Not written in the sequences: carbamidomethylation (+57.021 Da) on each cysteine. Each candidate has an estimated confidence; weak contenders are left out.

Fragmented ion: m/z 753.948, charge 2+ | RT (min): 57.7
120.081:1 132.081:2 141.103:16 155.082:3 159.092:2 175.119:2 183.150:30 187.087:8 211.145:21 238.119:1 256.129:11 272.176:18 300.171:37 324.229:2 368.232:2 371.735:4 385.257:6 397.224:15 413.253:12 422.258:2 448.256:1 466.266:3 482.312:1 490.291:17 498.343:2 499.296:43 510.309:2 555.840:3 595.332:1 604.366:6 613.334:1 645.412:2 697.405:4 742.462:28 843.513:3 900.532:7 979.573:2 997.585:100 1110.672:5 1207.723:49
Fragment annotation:
- 175.12: y1+
- 385.26: y3+
- 498.34: y4+
- 645.41: y5+
- 742.46: y6+
- 371.74: y6++
- 843.51: y7+
- 422.26: y7++
- 900.53: y8+
- 997.59: y9+
- 499.30: y9++
- 1110.67: y10+
- 555.84: y10++
- 1207.72: y11+
- 604.37: y11++
- 697.41: y12++
- 300.17: b2+
- 397.22: b3+
- 510.31: b4+
- 368.23: y3-NH3+
- 413.25: y7-H2O++
- 979.57: y9-H2O+
- 490.29: y9-H2O++
- 272.18: a2+
- 482.31: a4+
- 155.08: internal PG
- 183.15: internal PL-CO
- 211.15: internal PL
- 238.12: internal PGT-H2O
- 256.13: internal PGT
- 324.23: internal LPI
- 466.27: internal PLPGT
- 613.33: internal PGTPFL
- 120.08: F immonium
- 159.09: W immonium
Putative peptide: LWPLPGTPFLPIR
ID confidence: very strong
Calculated monoisotopic mass: 1505.8759 Da; Explained intensity: 94%; Protein match: Putative uncharacterized protein encoded by LINC02913 (LINC02913, Q8NAJ2); Organism: Homo sapiens; Observed mass: 1505.881 Da; Residues whose order the peaks leave open: P11-I12

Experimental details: organism=Homo sapiens. Enzyme: trypsin. These are HCD spectra.